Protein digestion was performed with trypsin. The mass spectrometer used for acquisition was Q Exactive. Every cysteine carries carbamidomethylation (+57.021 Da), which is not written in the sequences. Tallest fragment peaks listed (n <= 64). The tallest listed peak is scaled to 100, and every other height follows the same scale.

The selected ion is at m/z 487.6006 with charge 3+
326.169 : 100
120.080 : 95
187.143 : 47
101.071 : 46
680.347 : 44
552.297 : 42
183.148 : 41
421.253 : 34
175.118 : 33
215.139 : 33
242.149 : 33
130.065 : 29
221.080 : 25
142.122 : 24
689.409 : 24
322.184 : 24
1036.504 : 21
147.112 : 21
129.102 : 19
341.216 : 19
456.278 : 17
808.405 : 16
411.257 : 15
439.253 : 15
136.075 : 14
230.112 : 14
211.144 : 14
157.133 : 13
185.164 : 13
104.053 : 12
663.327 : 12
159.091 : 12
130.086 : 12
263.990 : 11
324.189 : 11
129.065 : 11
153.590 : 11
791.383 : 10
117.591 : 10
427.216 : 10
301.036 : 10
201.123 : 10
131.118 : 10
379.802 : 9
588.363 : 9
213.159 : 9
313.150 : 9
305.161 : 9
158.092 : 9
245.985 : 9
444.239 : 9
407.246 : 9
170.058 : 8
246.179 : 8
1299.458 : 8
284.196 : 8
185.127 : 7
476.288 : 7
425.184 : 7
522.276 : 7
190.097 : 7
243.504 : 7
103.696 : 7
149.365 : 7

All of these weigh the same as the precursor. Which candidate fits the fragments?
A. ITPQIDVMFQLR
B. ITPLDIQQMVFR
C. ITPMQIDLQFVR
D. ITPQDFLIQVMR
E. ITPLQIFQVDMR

It is B, ITPLDIQQMVFR. For the b and y ions, the match counts are 2 for A, 8 for B, 3 for C, 2 for D and 3 for E.

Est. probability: 0.99
Fragment ions: immonium Q at 101.071 | immonium M at 104.053 | immonium F at 120.080 | y1-NH3 at 158.092 | y1 at 175.118 | a2 at 187.143 | b2 at 215.139 | a3 at 284.196 | y2-NH3 at 305.161 | y2 at 322.184 | internal PLD at 326.169 | y3 at 421.253 | internal TPLD at 427.216 | internal PLDI at 439.253 | y4 at 552.297 | y5-NH3 at 663.327 | y5 at 680.347 | y6-NH3 at 791.383 | y6 at 808.405 | y8 at 1036.504